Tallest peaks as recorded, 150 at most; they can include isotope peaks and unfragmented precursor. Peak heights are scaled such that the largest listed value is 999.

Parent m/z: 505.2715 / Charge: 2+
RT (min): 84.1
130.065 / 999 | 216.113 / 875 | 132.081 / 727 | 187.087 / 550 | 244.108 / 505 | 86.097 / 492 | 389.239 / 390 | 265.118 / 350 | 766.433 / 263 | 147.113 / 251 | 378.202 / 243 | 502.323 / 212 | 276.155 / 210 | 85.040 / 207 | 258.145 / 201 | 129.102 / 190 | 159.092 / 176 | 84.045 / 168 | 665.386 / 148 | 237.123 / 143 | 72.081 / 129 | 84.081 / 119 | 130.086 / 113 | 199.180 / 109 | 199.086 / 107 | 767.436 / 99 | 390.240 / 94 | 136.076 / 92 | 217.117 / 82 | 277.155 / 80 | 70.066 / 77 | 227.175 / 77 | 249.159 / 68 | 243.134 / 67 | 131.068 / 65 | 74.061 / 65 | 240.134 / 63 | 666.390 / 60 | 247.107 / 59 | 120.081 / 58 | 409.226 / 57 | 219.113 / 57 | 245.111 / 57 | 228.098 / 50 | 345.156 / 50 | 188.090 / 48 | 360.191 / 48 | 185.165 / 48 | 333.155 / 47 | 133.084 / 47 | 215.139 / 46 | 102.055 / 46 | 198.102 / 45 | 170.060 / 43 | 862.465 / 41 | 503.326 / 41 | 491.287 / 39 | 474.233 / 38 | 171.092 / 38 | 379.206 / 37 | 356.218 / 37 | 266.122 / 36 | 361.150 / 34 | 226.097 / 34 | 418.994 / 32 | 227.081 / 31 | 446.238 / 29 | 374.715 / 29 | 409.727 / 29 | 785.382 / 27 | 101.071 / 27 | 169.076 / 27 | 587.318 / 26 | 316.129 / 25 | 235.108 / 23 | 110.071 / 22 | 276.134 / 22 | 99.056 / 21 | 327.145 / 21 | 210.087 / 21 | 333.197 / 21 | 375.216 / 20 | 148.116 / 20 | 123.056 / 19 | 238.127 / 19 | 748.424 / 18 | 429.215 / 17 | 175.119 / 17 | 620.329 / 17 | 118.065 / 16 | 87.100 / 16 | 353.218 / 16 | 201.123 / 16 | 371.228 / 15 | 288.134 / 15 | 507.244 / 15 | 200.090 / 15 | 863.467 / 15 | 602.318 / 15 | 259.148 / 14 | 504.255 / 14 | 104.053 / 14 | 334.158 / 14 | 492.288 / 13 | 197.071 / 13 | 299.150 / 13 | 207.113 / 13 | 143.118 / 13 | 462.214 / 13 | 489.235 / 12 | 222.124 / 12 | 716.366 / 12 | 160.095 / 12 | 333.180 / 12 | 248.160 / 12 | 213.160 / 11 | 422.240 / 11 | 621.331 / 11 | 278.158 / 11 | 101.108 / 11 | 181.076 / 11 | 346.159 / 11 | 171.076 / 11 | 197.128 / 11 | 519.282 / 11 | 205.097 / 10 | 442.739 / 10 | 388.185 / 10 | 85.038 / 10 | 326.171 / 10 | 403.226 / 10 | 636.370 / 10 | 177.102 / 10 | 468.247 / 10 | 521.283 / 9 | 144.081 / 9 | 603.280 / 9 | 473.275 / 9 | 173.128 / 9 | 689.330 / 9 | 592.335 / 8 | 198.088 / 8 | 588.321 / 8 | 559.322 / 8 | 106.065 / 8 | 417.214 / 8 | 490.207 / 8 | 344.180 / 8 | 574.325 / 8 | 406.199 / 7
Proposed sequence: GWTYILEK
Reliability: 0.99
Molecular formula: C49H72N10O13; Monoisotopic mass: 1008.5280 Da; Precursor mass error: +0.4 ppm; Backbone bonds with an ion: 6 of 7; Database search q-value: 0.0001; Source protein: Nicotinamide phosphoribosyltransferase (nampt1, A0A8C4IQ94); Measured neutral mass: 1008.528 Da
Marked peaks: 147.113 -> y1+, 276.155 -> y2+, 389.239 -> y3+, 502.323 -> y4+, 665.386 -> y5+, 333.197 -> y5++, 766.433 -> y6+, 244.108 -> b2+, 345.156 -> b3+, 129.102 -> y1-H2O+, 130.086 -> y1-NH3+, 258.145 -> y2-H2O+, 371.228 -> y3-H2O+, 748.424 -> y6-H2O+, 374.715 -> y6-H2O++, 468.247 -> y7-NH3++, 226.097 -> b2-H2O+, 327.145 -> b3-H2O+, 490.207 -> b4-H2O+, 216.113 -> a2+, 199.180 -> int IL-CO, 215.139 -> int LE-CO, 227.175 -> int IL, 237.123 -> int TY-CO, 243.134 -> int LE, 247.107 -> int TY-H2O, 249.159 -> int YI-CO, 265.118 -> int TY, 277.155 -> int YI, 288.134 -> int WT, 356.218 -> int ILE, 360.191 -> int TYI-H2O, 378.202 -> int TYI, 390.240 -> int YIL, 491.287 -> int TYIL, 519.282 -> int YILE, 74.061 -> imm. T, 84.045 -> imm. E-H2O, 84.081 -> imm. K-NH3, 86.097 -> imm. L/I, 101.108 -> imm. K, 102.055 -> imm. E, 136.076 -> imm. Y, 159.092 -> imm. W, 87.100 -> imm. L/I M+1, 148.116 -> y1+ M+1, 160.095 -> imm. W M+1, 217.117 -> a2+ M+1, 238.127 -> int TY-CO M+1, 245.111 -> b2+ M+1, 259.148 -> y2-H2O+ M+1, 266.122 -> int TY M+1, 278.158 -> int YI M+1, 346.159 -> b3+ M+1, 375.216 -> y6-H2O++ M+1, 379.206 -> int TYI M+1, 492.288 -> int TYIL M+1, 503.326 -> y4+ M+1, 666.390 -> y5+ M+1, 767.436 -> y6+ M+1

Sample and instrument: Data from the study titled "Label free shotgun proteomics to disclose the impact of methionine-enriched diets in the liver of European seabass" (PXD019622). The sample was prepared from Dicentrarchus labrax. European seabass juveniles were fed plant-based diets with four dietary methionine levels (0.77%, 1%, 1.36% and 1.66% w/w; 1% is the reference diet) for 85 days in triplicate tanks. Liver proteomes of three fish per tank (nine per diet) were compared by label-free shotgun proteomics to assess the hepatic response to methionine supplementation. Sample conditions: material: liver; time: 85 days of feeding. Proteolytic enzyme: trypsin. Acquisition was done on Q Exactive.